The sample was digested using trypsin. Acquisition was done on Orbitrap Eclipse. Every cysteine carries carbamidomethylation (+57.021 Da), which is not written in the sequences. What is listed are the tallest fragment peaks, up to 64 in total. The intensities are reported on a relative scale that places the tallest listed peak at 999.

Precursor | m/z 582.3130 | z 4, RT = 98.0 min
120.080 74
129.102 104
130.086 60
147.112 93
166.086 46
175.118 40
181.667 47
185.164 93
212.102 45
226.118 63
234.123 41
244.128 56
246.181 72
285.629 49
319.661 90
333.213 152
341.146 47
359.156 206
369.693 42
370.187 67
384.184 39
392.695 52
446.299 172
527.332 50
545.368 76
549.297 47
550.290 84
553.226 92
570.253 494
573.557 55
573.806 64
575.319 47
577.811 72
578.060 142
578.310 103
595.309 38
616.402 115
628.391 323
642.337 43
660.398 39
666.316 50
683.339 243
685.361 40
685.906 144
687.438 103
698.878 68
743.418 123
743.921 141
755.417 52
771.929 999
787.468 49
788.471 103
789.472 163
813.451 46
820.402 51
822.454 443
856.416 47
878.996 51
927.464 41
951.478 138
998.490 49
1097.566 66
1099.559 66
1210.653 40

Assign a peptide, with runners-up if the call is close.
DKDPNLTGDDIREGLAAVISVK
How sure: very high
Other contenders: -

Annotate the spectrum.
147.112 is y1; 246.181 is y2; 333.213 is y3; 446.299 is y4; 545.368 is y5; 616.402 is y6; 687.438 is y7; 628.391 is y12++; 685.906 is y13++; 743.418 is y14++; 771.929 is y15++; 822.454 is y16++; 878.996 is y17++; 244.128 is b2; 359.156 is b3; 570.253 is b5; 285.629 is b5++; 683.339 is b6; 392.695 is b7++; 820.402 is b15++; 129.102 is y1-H2O; 130.086 is y1-NH3; 813.451 is y16-H2O++; 226.118 is b2-H2O; 341.146 is b3-H2O; 553.226 is b5-NH3; 666.316 is b6-NH3; 384.184 is b7-NH3++; 577.811 is parent-H2O++++; 578.060 is parent-NH3++++; 212.102 is int PN; 578.310 is parent-NH3++++ 13C; 743.921 is y14++ 13C

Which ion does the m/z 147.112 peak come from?
The signal at m/z 147.112 is annotated y1: the last residue (K), charge 1+.

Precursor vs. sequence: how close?
The m/z calculates to 582.3117, so the error is +2.3 ppm.

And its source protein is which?
DNA gyrase subunit B (gyrB, P9WG45), residues 340 to 361.

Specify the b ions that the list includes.
b2, b3, b5, b6, b7 and b15.